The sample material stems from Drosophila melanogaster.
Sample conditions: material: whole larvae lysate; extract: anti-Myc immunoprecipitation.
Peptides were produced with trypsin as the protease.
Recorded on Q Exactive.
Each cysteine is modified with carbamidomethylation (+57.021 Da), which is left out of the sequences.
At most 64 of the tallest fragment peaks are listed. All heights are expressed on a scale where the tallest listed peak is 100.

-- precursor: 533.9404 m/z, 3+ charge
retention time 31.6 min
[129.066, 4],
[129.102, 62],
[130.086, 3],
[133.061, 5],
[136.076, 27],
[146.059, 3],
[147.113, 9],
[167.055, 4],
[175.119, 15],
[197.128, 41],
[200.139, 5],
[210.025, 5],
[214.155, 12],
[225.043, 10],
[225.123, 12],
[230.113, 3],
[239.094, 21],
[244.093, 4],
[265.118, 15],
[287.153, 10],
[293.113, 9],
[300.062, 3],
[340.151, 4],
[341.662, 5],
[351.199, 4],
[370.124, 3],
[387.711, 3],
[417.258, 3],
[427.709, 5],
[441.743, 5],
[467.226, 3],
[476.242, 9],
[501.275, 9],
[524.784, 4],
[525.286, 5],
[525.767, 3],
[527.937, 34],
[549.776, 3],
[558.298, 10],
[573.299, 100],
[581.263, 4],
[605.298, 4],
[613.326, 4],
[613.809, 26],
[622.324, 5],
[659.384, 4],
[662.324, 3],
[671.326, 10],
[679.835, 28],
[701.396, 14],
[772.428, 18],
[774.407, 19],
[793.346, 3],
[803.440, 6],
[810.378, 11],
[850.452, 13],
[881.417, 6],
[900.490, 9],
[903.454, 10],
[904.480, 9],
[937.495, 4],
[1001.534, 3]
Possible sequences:
1. QLDQNTQAKPTAER (prob. 99%)
PTMs: none; Elemental formula: C65H110N22O25; Mass error: -1.2 ppm; Intensity explained: 54%; Backbone bonds with an ion: 10 of 13; From protein: Transcription factor BTF3 (uncNacbeta, Q9VPR2); Species: Drosophila melanogaster; Measured neutral mass: 1598.799 Da; Residues the ladder does not order: Q1-L2, T11-E13
What each peak is: 175.119 [y1], 200.139 [internal AK], 214.155 [a2], 225.123 [b2-NH3], 230.113 [y4-NH3^2], 244.093 [internal DQ], 287.153 [y5^2], 340.151 [b3-NH3], 351.199 [y6^2], 441.743 [y8-H2O^2], 467.226 [b4-H2O], 476.242 [y4], 501.275 [y9^2], 527.937 [parent-H2O^3], 549.776 [y10-NH3^2], 558.298 [y10^2], 573.299 [y5], 581.263 [b5-H2O], 613.326 [y11-H2O^2], 613.809 [y11-NH3^2], 622.324 [y11^2], 671.326 [y12-NH3^2], 679.835 [y12^2], 701.396 [y6], 772.428 [y7], 810.378 [b7-H2O], 881.417 [b8-H2O], 900.490 [y8], 1001.534 [y9]